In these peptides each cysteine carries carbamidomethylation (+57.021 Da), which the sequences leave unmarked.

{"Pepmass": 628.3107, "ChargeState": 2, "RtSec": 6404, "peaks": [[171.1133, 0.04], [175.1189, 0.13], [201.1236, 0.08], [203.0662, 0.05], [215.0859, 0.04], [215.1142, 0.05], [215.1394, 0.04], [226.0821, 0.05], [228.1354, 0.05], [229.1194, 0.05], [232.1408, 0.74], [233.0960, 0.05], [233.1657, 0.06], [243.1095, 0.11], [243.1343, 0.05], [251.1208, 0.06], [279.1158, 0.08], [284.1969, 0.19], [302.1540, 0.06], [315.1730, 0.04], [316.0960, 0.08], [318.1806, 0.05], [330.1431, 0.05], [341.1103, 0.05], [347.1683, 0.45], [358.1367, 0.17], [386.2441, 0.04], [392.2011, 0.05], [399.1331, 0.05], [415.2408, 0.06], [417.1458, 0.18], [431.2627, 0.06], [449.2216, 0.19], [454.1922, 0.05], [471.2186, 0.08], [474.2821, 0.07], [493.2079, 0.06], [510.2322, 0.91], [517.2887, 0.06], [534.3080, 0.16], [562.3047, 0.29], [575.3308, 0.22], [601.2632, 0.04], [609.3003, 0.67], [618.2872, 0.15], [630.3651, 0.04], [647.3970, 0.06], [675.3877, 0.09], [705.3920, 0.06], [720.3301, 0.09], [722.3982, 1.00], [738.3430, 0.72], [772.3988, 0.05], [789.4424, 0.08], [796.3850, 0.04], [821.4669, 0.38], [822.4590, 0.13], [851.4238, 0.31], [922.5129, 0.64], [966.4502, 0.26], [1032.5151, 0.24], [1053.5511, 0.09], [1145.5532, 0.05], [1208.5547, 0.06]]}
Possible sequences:
- DSMTVFTWLR: 99%
Modified residues: none; Monoisotopic mass: 1254.6067 Da; Mass error: +0.1 ppm; Intensity explained: 27%; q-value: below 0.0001
Peaks accounted for:
175.1189  y1
474.2821  y3
575.3308  y4
722.3982  y5
821.4669  y6
922.5129  y7
1053.5511  y8
203.0662  b2
316.0960  b3-H2O
417.1458  b4-H2O

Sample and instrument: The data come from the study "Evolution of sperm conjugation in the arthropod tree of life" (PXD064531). Recorded for this sample: organism: Cuerna striata; material: spermatostyles (pooled from several males); extract: SDS-PAGE gel slice, in-gel tryptic digest; fraction: gel slice 2. Proteolytic enzyme: trypsin. The data come from Orbitrap Fusion Lumos.